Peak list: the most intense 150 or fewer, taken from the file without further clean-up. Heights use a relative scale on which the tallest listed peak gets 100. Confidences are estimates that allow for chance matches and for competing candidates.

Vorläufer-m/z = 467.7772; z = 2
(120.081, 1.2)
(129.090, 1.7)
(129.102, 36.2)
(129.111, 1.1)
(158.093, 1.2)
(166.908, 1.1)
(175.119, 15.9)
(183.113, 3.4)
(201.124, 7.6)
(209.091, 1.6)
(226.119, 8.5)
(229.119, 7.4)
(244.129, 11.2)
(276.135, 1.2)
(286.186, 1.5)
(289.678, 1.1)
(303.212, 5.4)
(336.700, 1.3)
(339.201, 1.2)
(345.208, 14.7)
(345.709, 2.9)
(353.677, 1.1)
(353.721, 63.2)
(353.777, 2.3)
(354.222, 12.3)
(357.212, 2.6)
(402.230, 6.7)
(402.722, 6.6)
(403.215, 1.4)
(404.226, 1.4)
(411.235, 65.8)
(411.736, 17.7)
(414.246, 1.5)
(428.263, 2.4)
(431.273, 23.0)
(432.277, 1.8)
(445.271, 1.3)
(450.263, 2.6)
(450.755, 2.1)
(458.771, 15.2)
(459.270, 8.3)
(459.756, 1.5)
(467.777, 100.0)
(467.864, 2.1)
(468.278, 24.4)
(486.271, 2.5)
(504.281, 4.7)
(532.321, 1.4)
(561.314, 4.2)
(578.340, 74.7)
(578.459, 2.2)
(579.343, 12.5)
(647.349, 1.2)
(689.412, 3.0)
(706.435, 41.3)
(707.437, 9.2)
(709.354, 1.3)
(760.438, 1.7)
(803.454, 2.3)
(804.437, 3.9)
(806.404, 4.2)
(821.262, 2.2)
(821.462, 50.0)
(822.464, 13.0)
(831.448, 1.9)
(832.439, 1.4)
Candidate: IDKFQKR (confidence 99%)
Modified residues: none
Mass error: +0.3 ppm
Bonds covered: 6 of 6
Source protein: 50S ribosomal protein L31 (Amuc_1430, B2UKX9)
Location: 88-94
Measured neutral mass: 933.540 Da
Stretches of unproven order: none
Peak labels: Imm-F (120.081), y1-NH3 (158.093), y1 (175.119), a2 (201.124), b2 (229.119), b4-NH3^2 (244.129), int. FQ (276.135), y2-NH3 (286.186), y2 (303.212), b3-H2O (339.201), y5-NH3^2 (345.208), y5-NH3^2 iso1 (345.709), y5^2 (353.721), y5^2 iso1 (354.222), b3 (357.212), y6-H2O^2 (402.230), y6-NH3^2 (402.722), int. KFQ (404.226), y6^2 (411.235), y6^2 iso1 (411.736), y3-NH3 (414.246), y3 (431.273), y3 iso1 (432.277), prec-H2O^2 (458.771), prec-H2O^2 iso1 (459.270), prec^2 (467.777), prec^2 iso1 (468.278), b4-H2O (486.271), b4 (504.281), int. KFQK (532.321), y4-NH3 (561.314), y4 (578.340), y4 iso1 (579.343), y5-NH3 (689.412), y5 (706.435), y5 iso1 (707.437), b6 (760.438), y6-H2O (803.454), y6-NH3 (804.437), y6 (821.462), y6 iso1 (822.464)

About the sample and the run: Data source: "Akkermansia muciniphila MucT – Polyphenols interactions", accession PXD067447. organism=Akkermansia muciniphila ATCC BAA-835. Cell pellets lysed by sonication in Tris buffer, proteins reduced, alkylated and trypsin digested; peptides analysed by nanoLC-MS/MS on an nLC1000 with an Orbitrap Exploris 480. Experimental condition: strain: MucT (ATCC BAA-835); material: cells; medium: basal medium; treatment: vehicle control; time: 21 h. Enzymatic digestion was performed using trypsin. Note that the data were acquired on Orbitrap Exploris 480 with HCD fragmentation.